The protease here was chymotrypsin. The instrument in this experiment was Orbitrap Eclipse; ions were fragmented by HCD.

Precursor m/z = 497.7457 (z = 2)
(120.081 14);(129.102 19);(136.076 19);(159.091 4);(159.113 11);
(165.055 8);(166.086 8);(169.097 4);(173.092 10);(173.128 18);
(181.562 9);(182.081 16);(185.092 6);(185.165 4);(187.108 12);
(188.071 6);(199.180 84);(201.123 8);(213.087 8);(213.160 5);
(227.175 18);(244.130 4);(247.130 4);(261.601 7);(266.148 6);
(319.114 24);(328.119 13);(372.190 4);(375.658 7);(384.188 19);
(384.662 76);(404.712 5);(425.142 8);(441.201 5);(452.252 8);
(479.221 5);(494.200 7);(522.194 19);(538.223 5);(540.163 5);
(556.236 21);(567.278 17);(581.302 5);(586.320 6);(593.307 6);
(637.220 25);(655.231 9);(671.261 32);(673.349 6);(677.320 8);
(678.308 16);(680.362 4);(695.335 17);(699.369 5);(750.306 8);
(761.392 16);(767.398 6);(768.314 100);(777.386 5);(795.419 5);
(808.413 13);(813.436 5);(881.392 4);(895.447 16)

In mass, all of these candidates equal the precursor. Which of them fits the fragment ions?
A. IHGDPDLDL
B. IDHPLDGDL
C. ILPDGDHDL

Choice C (ILPDGDHDL). Matches among the b and y ions: 3 for A, 3 for B and 9 for C.

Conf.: 99%
Peaks accounted for:
y2 247.130
y3 384.188
y5 556.236
y6 671.261
y7 768.314
y7^2+ 384.662
y8 881.392
y8^2+ 441.201
b2 227.175
y5-H2O 538.223
y7-H2O 750.306
y7-H2O^2+ 375.658
a2 199.180
internal-PD-CO 185.092
internal-PD 213.087
internal-DGDH 425.142
internal-PDGDH 522.194
internal-PDGDHD 637.220